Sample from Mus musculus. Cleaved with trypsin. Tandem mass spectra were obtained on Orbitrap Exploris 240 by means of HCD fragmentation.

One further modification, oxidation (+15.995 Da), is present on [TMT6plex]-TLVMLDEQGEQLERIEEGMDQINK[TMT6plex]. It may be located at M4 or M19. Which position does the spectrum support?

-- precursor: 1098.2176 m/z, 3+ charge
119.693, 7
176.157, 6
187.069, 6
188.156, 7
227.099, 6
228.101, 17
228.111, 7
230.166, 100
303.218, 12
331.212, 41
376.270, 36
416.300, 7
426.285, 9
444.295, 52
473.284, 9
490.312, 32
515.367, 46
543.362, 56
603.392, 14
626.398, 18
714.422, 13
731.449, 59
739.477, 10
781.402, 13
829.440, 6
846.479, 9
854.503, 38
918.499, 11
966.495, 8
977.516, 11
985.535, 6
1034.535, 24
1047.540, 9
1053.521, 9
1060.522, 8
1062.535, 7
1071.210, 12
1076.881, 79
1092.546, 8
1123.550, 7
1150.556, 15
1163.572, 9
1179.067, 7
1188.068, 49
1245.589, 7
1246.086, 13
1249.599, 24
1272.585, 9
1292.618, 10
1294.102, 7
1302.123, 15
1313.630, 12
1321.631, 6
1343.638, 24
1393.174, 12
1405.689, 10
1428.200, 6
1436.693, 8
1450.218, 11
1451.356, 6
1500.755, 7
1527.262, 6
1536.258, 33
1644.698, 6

Ion(s) y7 at 1034.535, y18^2 at 1188.068 and y20^2 at 1302.123: match for M4, no match for M19. Localized to M4: [TMT6plex]-TLVM[Oxidation]LDEQGEQLERIEEGMDQINK[TMT6plex].

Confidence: secure
What each peak is: 187.069 (int(GE)), 230.166 (intact tag), 303.218 (a1), 331.212 (b1), 376.270 (y1), 416.300 (a2), 426.285 (b2-18), 444.295 (b2), 473.284 (y2-17), 490.312 (y2), 515.367 (a3), 543.362 (b3), 603.392 (y3), 626.398 (b4-64), 714.422 (y4-17), 731.449 (y4), 739.477 (b5-64), 781.402 (y11^2), 829.440 (y5-17), 846.479 (y5), 854.503 (b6-64), 918.499 (b6), 966.495 (y14^2), 977.516 (y6), 1034.535 (y7), 1047.540 (b7), 1076.881 (p-64^3), 1092.546 (p-17^3), 1123.550 (y17^2), 1163.572 (y8), 1179.067 (y18-18^2), 1188.068 (y18^2), 1245.589 (y19^2), 1246.086 (y19^2 iso1), 1272.585 (b20-18^2), 1292.618 (y9), 1302.123 (y20^2), 1343.638 (b10-18), 1393.174 (b22-18^2), 1405.689 (y10)